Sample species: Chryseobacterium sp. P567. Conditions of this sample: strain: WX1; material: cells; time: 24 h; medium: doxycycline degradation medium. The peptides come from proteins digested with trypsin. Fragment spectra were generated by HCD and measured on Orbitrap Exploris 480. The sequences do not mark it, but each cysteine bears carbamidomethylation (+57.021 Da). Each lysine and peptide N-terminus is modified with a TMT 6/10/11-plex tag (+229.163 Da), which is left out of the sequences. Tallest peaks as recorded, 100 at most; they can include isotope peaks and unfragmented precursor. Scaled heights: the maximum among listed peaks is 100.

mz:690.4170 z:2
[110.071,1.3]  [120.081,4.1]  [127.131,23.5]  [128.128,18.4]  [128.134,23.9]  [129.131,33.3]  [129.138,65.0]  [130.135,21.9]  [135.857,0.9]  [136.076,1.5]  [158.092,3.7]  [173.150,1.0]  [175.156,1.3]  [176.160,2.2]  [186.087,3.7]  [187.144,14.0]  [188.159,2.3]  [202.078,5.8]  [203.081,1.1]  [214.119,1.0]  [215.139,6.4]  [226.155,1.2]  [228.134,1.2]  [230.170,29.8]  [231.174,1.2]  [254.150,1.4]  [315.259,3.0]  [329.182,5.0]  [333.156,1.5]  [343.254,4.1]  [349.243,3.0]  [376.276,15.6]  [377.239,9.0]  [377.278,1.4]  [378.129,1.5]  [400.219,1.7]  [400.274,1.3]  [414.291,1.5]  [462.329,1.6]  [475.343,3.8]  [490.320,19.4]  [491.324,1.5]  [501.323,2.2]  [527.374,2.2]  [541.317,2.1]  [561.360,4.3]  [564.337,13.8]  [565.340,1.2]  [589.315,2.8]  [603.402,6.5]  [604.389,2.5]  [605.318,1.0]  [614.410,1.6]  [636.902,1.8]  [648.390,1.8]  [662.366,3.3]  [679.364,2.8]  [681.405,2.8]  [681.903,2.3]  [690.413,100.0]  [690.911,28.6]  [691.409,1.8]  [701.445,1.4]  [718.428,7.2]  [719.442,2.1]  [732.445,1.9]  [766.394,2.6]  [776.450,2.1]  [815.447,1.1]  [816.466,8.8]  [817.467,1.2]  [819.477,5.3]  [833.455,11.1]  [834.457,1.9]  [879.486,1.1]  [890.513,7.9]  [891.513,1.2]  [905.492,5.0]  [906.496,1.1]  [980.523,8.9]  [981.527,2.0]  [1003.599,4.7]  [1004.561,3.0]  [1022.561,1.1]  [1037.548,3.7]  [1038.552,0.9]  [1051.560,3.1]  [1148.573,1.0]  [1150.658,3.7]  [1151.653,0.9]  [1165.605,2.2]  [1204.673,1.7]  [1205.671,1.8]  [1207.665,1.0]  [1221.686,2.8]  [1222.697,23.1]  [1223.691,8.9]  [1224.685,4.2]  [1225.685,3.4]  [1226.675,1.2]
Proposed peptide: FIASQEVK
P(correct): 0.99
Other possibilities: none
Formula: C58[13C]8H108N12[15N]2O17 | Calculated monoisotopic mass: 1378.8226 Da | Explained intensity: 66% | Backbone bonds with an ion: 7 of 7 | Peptide ends: one end was not made by the enzyme | Residues the ladder does not order: none
Labelled peaks:
120.081: immonium F
127.131: reporter ion
128.128: reporter ion
128.134: reporter ion
129.131: reporter ion
129.138: reporter ion
130.135: reporter ion
230.170: intact tag
231.174: intact tag+i
349.243: a1
376.276: y1
377.239: b1
377.278: y1+i
400.219: IASQ internal
462.329: a2
475.343: y2
490.320: b2
491.324: b2+i
561.360: b3
604.389: y3
648.390: b4
690.413: precursor(2+)
690.911: precursor(2+)+i
691.409: precursor(2+)+2i
732.445: y4
776.450: b5
819.477: y5
890.513: y6
891.513: y6+i
905.492: b6
906.496: b6+i
1003.599: y7
1004.561: b7